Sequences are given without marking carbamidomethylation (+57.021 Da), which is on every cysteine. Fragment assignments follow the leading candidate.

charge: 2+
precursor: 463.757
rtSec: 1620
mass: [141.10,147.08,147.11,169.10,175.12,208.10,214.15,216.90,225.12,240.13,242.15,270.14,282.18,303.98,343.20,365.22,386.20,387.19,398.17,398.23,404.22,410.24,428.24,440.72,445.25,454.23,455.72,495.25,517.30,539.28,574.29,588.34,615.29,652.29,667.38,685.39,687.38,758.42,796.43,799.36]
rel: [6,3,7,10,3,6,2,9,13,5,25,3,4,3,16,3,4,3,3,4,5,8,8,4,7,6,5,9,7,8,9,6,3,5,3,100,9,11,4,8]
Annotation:
- 175.12: y(1) +R
- 445.25: y(5)
- 574.29: y(6) +E
- 687.38: y(7) +L
- 758.42: y(8) +A
- 428.24: y(9)²⁺ +P
- 169.10: b(2) +AP
- 240.13: b(3) +A
- 141.10: a(2)
Peptide: APALEAAGAR (confident)
Modifications: none
Intensity explained: 19%
Backbone bonds with an ion: 6 of 9
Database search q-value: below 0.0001

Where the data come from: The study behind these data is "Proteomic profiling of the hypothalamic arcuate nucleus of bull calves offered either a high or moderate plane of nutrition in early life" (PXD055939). Sample source (organism): Bos taurus. Sample conditions: material: hypothalamic arcuate nucleus. Protein digestion was performed with trypsin. Instrument used: Q Exactive HF. Fragmentation used: HCD.